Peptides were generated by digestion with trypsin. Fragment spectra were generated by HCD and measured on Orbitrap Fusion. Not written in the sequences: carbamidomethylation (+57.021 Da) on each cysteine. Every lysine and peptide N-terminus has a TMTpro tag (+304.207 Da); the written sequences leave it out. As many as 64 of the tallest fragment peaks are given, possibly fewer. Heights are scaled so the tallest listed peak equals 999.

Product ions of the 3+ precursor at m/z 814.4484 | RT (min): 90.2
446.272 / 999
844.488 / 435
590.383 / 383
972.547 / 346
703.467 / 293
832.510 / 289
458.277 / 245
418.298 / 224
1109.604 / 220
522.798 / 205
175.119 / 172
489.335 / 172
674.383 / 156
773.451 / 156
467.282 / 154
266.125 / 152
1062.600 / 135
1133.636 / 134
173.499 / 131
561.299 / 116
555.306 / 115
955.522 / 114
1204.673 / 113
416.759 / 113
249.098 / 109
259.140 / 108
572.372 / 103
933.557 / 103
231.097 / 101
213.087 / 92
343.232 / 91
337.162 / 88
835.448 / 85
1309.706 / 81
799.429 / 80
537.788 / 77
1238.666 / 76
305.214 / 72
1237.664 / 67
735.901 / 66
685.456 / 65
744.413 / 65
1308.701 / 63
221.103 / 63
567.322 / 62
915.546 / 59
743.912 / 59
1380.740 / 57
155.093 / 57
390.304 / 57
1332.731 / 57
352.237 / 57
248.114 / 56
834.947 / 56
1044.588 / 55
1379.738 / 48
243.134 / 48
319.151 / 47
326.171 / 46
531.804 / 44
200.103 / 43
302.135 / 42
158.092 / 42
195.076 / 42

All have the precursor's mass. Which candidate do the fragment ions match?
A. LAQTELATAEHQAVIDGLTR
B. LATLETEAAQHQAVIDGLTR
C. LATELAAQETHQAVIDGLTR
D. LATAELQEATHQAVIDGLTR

LATLETEAAQHQAVIDGLTR, candidate B.

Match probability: 0.99
Assignments:
  446.272 y4
  844.488 y8
  590.383 b3
  972.547 y9
  703.467 b4
  832.510 b5
  418.298 b1
  1109.604 y10
  175.119 y1
  489.335 b2
  674.383 y6
  773.451 y7
  266.125 internal-QH
  1062.600 b7
  1133.636 b8
  561.299 y5
  555.306 y10^2
  955.522 y9-17
  1204.673 b9
  259.140 y2-17
  572.372 b3-18
  933.557 b6
  231.097 internal-ET
  213.087 internal-ET-18
  337.162 internal-AQH
  835.448 b13^2+i
  1309.706 y12+i
  799.429 b12^2
  1238.666 y11+i
  305.214 cleaved tag
  1237.664 y11
  685.456 b4-18
  1308.701 y12
  915.546 b6-18
  1380.740 y13+i
  390.304 a1
  1332.731 b10
  834.947 b13^2
  1044.588 b7-18
  1379.738 y13
  243.134 internal-LE
  200.103 internal-AQ
  302.135 internal-TEA
  158.092 y1-17